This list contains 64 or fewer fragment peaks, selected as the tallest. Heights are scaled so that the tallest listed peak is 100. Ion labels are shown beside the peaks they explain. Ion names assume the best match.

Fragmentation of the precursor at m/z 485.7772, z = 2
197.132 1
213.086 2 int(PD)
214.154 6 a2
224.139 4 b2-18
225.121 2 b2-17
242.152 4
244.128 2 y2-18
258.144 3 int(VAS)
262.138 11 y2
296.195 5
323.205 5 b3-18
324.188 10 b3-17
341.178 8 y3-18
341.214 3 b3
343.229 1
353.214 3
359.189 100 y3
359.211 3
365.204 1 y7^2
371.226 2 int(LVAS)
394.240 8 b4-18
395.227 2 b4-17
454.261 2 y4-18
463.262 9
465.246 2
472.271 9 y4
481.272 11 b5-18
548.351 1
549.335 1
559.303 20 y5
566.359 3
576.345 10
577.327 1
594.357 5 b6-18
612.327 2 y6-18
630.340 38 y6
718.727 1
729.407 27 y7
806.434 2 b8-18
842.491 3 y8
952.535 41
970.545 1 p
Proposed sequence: QLVASIPDK [very high]
Chemical formula: C43H75N11O14
Backbone bonds with an ion: 7 of 8
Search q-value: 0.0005
Protein: Laccase BP76 (A0A0S3AND7)
Location: 412-420
Termini: one end was not made by the enzyme
Residues whose order the peaks leave open: D8-K9

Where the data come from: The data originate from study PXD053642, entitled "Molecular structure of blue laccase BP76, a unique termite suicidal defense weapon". Species of origin: Neocapritermes taracua. Recorded for this sample: material: purified blue laccase BP76 protein; extract: LysC and trypsin digest. Proteins were cut into peptides with trypsin. Instrument for these spectra: timsTOF SCP.